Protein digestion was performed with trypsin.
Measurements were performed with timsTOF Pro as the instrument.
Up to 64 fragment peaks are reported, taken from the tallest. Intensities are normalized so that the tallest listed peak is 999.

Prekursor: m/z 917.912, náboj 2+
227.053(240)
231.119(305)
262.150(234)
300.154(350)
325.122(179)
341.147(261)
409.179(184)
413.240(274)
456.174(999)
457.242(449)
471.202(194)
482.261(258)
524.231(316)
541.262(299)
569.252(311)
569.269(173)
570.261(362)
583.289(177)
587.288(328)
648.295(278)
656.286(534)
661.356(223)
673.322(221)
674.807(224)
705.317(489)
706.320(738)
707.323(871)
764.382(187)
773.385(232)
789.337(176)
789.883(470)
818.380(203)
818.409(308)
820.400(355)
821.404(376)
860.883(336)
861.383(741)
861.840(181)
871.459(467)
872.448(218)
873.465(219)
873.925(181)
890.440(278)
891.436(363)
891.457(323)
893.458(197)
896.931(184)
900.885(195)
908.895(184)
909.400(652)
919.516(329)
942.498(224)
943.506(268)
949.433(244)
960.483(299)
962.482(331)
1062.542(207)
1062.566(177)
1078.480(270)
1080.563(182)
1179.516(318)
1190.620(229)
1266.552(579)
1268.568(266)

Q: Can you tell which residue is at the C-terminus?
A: K = lysine.

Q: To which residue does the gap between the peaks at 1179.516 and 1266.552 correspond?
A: The gap comes to 87.036. The residue that fits is serine (S), residue mass 87.032.

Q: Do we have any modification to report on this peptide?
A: Negative.

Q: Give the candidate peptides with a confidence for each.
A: NPEDISTEEYAEFYK
Est. probability: 0.99

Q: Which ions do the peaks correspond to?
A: 456.174 (b4); 909.400 (p-NH3^2); 1266.552 (y10); 656.286 (b6); 457.242 (y3); 821.404 (y6 isotope); 820.400 (y6); 860.883 (y14^2); 1179.516 (y9); 569.252 (b5); 541.262 (a5); 1078.480 (y8); 341.147 (b3); 949.433 (y7); 908.895 (p-H2O^2)